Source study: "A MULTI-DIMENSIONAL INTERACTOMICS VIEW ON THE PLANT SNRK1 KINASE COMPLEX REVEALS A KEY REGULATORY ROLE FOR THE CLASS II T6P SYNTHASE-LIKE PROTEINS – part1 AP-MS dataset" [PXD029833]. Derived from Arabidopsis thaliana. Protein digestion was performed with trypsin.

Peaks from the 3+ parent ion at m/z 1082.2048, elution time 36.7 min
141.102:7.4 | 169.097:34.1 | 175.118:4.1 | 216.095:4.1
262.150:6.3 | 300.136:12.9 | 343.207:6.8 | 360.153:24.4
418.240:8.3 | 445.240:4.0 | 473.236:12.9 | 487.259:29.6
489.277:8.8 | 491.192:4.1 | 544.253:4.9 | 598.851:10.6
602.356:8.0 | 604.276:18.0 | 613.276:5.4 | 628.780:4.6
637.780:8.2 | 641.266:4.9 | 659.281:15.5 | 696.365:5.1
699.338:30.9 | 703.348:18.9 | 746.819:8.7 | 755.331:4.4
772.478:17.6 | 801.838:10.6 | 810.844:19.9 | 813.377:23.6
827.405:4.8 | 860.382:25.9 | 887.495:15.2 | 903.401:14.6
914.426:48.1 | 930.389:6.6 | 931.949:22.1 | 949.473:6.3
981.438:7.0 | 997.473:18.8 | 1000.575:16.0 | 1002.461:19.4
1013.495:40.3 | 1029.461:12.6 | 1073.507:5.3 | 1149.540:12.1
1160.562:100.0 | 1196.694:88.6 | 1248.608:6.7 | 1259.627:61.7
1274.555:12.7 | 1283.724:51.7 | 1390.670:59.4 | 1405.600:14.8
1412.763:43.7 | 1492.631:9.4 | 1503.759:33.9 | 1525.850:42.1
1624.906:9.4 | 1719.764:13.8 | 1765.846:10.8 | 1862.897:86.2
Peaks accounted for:
ion	m/z
y1	175.118
y2	262.150
y3-H2O	343.207
y4	418.240
y5	489.277
y12(2+)	598.851
y6	602.356
b13-H2O(2+)	628.780
b13(2+)	637.780
b15(2+)	746.819
y8	772.478
b16-H2O(2+)	801.838
b16(2+)	810.844
b17(2+)	860.382
y9	887.495
b9	930.389
b19(2+)	981.438
y10	1000.575
b10	1029.461
y12	1196.694
b13	1274.555
y13	1283.724
b14	1405.600
y14	1412.763
b15	1492.631
y15	1525.850
y16	1624.906
b17	1719.764
Candidate: GQGSDDRVDVSSAMSQVLESPVLDGLLAGVSR
Conf.: almost certain
Precursor mass error: -3.6 ppm | Intensity explained: 38% | Bonds covered: 18 of 31 | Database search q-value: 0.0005 | Measured neutral mass: 3243.593 Da